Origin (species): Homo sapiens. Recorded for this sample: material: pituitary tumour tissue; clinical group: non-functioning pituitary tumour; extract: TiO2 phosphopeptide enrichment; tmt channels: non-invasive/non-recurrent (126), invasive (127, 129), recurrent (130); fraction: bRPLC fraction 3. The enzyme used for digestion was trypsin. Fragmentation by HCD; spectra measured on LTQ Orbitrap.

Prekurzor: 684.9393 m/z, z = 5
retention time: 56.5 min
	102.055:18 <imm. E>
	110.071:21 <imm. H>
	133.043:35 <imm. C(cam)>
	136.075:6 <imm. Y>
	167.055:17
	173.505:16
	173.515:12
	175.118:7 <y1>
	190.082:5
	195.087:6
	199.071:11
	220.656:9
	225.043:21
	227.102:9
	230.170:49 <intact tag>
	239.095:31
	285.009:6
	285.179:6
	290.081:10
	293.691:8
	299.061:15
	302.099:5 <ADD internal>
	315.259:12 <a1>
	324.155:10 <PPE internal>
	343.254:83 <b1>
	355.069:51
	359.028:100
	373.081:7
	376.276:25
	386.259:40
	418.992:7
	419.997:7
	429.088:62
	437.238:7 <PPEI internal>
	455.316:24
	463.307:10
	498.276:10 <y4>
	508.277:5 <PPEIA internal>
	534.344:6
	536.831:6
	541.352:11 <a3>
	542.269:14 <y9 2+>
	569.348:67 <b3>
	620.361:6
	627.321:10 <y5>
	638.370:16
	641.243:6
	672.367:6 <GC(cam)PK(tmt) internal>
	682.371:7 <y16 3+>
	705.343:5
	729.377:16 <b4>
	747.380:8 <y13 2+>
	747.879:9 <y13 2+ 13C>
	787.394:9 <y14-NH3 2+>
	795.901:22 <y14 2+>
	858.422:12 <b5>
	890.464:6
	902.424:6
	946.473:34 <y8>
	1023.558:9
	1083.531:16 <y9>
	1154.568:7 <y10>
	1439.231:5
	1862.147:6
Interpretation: (tmt)-LPEC(cam)EADDGC(cam)PK(tmt)PPEIAHGYVEHSVR
Probability: 99%
Precursor error: -1.3 ppm; Intensity explained: 47%; Bond coverage: 13 of 25; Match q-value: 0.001; From protein: Haptoglobin (HP, P00738); Organism: Homo sapiens; Order not shown by the fragments: P2-E3, A6-C10, P11-K12, P14-I16, G19-V21, H23-V25